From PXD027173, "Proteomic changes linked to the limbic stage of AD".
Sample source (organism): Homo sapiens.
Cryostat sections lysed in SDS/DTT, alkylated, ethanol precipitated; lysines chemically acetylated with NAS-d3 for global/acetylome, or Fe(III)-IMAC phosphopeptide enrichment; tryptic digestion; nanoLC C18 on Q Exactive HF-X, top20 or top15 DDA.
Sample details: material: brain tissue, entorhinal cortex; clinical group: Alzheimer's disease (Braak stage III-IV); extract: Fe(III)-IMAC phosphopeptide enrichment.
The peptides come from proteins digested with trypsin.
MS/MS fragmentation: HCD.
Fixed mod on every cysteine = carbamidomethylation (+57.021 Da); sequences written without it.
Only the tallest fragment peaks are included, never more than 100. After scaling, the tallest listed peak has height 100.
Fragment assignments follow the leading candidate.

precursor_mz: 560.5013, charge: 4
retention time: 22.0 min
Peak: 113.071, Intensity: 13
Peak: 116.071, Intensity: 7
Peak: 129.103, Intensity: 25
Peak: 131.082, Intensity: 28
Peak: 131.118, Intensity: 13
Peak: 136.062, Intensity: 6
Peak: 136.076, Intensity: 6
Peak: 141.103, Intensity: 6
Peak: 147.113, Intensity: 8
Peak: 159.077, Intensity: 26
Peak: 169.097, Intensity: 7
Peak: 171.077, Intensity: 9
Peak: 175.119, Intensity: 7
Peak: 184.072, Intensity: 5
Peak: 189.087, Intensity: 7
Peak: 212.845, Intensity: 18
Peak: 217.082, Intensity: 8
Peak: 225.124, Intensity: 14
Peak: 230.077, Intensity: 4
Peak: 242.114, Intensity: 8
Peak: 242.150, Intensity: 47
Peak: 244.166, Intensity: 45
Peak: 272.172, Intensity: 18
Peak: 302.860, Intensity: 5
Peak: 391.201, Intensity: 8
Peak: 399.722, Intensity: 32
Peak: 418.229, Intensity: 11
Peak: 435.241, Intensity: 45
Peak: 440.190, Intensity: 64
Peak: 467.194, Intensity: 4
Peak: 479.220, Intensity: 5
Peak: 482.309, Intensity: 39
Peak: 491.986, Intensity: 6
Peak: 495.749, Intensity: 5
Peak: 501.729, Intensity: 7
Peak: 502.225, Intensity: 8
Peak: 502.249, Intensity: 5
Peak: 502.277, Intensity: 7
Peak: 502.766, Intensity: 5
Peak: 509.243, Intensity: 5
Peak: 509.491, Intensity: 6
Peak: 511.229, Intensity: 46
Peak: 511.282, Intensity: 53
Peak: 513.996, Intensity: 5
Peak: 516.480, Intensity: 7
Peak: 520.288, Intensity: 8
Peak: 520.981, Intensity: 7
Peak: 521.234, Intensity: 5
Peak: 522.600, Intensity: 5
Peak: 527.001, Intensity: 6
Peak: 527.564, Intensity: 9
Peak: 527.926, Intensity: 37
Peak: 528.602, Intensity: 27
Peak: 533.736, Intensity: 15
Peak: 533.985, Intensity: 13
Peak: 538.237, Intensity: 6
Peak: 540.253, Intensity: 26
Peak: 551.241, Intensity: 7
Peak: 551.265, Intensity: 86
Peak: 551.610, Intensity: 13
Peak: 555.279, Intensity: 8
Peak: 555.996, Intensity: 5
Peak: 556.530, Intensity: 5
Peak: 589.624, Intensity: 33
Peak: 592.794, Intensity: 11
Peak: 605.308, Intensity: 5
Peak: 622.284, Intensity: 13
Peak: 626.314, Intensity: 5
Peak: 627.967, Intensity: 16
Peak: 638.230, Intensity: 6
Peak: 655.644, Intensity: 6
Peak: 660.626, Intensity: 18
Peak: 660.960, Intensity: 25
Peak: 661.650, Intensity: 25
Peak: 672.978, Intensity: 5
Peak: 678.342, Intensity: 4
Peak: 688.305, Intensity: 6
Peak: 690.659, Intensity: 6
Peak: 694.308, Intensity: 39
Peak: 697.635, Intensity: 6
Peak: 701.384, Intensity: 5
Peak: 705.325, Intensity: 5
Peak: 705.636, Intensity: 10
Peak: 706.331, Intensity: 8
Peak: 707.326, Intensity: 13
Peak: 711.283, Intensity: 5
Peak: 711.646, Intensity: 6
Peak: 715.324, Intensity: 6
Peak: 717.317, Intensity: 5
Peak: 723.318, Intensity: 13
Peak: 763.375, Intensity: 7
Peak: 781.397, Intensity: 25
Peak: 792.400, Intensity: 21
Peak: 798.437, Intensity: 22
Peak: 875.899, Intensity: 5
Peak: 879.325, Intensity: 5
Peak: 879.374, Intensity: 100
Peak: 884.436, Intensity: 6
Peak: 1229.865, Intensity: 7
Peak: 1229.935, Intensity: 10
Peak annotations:
| m/z | ion |
|---|---|
| 147.113 | y1 |
| 244.166 | y2 |
| 502.249 | y4 |
| 701.384 | y6 |
| 798.437 | y7 |
| 399.722 | y7++ |
| 435.241 | y8++ |
| 592.794 | y11++ |
| 792.400 | y15++ |
| 528.602 | y15+++ |
| 875.899 | y16++ |
| 622.284 | y17+++ |
| 660.626 | y18+++ |
| 694.308 | y19+++ |
| 520.981 | y19++++ |
| 723.318 | y20+++ |
| 159.077 | b2 |
| 129.103 | y1-H2O |
| 242.114 | b3-H2O |
| 479.220 | b10-H3PO4++ |
| 131.082 | a2 |
| 555.996 | p-H2O++++ |
| 555.279 | PAKEE internal |
| 521.234 | y19++++ isotope |
| 660.960 | y18+++ isotope |
Matches:
1) ASTDNS(ph)PSSKAEDAPAKEEPK 0.95
Elemental formula: C88H144N25O41P; Theoretical neutral mass: 2237.9689 Da; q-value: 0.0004; Measured neutral mass: 2237.976 Da; Residues whose order the peaks leave open: P7-K10, A11-D13, A16-K17